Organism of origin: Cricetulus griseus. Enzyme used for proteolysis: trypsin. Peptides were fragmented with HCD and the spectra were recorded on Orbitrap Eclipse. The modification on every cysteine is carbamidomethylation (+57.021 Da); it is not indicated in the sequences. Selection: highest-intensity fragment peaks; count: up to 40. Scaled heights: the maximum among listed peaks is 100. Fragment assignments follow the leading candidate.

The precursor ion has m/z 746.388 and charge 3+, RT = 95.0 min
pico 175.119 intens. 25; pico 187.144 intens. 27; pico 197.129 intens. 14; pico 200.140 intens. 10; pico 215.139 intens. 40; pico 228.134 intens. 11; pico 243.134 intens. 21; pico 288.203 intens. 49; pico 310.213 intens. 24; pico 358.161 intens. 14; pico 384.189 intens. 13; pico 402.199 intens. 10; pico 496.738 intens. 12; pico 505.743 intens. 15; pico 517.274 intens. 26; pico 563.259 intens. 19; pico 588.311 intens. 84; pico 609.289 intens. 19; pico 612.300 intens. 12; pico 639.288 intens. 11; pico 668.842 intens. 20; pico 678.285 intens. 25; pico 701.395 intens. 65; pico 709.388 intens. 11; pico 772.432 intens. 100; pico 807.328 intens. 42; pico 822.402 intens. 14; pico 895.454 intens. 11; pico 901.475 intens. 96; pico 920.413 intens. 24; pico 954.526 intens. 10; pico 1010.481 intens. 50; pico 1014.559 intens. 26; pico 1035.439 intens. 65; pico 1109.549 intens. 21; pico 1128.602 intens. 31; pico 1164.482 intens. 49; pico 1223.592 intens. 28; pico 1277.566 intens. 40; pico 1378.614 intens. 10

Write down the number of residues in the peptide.
Its length is 21 residues.

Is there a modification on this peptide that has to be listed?
Yes, this peptide has deamidation on N1.

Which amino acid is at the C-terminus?
Arginine, written R.

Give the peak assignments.
175.119,y1
288.203,y2
517.274,y4
588.311,y5
701.395,y6
772.432,y7
901.475,y8
1014.559,y9
1128.602,y10
402.199,b4
709.388,b7
895.454,b9
1010.481,b10
505.743,b10^2+
1109.549,b11
1223.592,b12
612.300,b12^2+
668.842,b13^2+
384.189,b4-18
496.738,b10-18^2+
200.140,internal-NL-28
215.139,internal-LE-28
228.134,internal-NL
243.134,internal-LE
609.289,internal-PPLGED

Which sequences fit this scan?
1) N(+0.98)GTKPPLGEDVNLEAIANDLR 95%

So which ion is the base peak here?
What appears at m/z 772.432 is y7, namely the last 7 residues (AIANDLR), charge 1+.

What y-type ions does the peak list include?
y1, y2, y4, y5, y6, y7, y8, y9 and y10.

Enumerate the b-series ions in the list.
b4, b7, b9, b10, b11, b12 and b13.